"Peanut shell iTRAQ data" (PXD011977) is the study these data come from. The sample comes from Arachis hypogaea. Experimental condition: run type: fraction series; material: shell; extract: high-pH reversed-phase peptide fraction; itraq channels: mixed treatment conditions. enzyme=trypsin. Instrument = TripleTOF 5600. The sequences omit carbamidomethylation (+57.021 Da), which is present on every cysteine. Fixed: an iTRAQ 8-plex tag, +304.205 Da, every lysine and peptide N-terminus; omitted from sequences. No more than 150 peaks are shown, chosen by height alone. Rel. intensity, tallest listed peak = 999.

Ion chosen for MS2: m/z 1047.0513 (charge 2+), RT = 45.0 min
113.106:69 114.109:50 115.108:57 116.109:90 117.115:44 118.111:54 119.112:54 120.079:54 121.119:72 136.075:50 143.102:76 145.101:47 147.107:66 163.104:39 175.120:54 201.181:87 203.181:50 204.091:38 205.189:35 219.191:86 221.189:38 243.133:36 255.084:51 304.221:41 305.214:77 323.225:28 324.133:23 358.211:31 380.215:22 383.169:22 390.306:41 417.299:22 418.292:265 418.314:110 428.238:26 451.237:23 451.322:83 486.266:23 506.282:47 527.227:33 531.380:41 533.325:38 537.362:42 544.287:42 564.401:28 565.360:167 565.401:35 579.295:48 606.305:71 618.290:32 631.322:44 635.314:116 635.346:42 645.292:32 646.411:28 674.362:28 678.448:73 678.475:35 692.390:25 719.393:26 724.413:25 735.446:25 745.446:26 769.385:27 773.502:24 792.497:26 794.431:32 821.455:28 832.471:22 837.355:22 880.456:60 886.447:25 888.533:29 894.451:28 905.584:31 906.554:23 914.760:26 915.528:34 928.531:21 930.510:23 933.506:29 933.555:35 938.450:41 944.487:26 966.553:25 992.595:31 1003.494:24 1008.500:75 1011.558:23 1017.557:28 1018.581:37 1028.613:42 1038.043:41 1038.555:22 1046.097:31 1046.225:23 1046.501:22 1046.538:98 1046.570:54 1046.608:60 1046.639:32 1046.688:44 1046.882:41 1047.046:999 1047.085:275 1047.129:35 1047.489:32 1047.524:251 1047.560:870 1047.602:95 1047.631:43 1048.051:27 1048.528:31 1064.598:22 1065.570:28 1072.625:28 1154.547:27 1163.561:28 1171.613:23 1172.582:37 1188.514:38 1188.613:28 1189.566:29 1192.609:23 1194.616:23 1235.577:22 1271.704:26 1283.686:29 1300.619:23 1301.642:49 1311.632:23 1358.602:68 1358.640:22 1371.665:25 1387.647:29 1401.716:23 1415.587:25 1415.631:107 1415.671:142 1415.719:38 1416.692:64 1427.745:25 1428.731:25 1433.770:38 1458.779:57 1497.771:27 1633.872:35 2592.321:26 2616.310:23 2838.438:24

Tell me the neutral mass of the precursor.
The neutral mass is 2092.088 Da, from (m/z − 1.00728) × 2.

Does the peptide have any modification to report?
No, nothing to report.

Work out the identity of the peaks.
175.120: y_1 +R
506.282: y_4 +MSL
635.314: y_5 +E
1188.514: y_10
1358.602: y_12 +GI
1415.631: y_13 +G
418.292: b_1 +L
565.360: b_2 +F
678.448: b_3 +I
792.497: b_5 +GG
905.584: b_6 +I
992.595: b_7 +S
1458.779: b_11
358.211: y_3-NH3
618.290: y_5-NH3
390.306: a_1
537.362: a_2
1038.043: p-H2O(2+)
1047.046: p(2+)
136.075: imm. Y
113.106: reporter
114.109: reporter
115.108: reporter
116.109: reporter
117.115: reporter
118.111: reporter
119.112: reporter
121.119: reporter

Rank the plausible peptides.
LFIGGISYSTDEMSLR - confident, 99%

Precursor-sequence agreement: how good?
The m/z calculates to 1047.0481, so the error is +3.0 ppm.

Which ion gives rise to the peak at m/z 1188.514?
The signal at m/z 1188.514 corresponds to y_10, namely the last 10 residues (SYSTDEMSLR), charge 1+.